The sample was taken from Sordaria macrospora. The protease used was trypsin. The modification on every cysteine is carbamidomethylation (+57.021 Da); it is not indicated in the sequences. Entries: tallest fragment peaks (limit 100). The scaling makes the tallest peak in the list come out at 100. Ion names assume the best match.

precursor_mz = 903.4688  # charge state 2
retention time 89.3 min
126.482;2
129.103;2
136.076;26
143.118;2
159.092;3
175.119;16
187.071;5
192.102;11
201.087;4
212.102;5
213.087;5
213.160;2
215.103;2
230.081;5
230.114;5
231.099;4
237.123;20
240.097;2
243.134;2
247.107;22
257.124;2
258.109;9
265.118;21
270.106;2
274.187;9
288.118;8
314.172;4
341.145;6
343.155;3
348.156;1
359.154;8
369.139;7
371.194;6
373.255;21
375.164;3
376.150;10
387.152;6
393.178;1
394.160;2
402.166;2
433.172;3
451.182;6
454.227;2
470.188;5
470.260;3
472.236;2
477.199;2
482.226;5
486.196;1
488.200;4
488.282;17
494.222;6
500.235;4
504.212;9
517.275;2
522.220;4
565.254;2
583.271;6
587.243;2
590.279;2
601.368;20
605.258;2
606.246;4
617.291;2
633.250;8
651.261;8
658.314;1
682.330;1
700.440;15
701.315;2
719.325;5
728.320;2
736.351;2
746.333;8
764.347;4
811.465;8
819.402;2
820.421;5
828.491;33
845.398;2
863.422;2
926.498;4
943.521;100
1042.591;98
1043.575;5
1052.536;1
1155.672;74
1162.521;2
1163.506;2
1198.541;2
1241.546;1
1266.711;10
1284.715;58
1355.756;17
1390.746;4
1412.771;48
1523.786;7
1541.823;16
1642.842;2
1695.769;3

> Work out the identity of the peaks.
136.076	immonium Y
175.119	y1
187.071	int EG
201.087	int AE
213.087	int TE-H2O
213.160	int LV
215.103	int VD
231.099	int TE
237.123	a2
240.097	int EGA-H2O
243.134	int EL
247.107	b2-H2O
258.109	int EGA
265.118	b2
270.106	int TEG-H2O
274.187	y2
288.118	int TEG
314.172	int AEL
359.154	int TEGA
371.194	int GAEL
373.255	y3
376.150	b3-H2O
387.152	int EGAE
394.160	b3
433.172	b4-H2O
451.182	b4
488.282	y4
494.222	a5
504.212	b5-H2O
522.220	b5
601.368	y5
633.250	b6-H2O
651.261	b6
700.440	y6
736.351	a7
746.333	b7-H2O
764.347	b7
811.465	y7-NH3
828.491	y7
845.398	b8-H2O
863.422	b8
926.498	y8-NH3
943.521	y8
1042.591	y9
1155.672	y10
1266.711	y11-H2O
1284.715	y11
1355.756	y12
1412.771	y13
1541.823	y14

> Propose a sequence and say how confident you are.
YTEGAELVDQVLDVVR (high)

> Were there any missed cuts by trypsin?
Zero.

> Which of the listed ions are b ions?
b2, b3, b4, b5, b6, b7 and b8.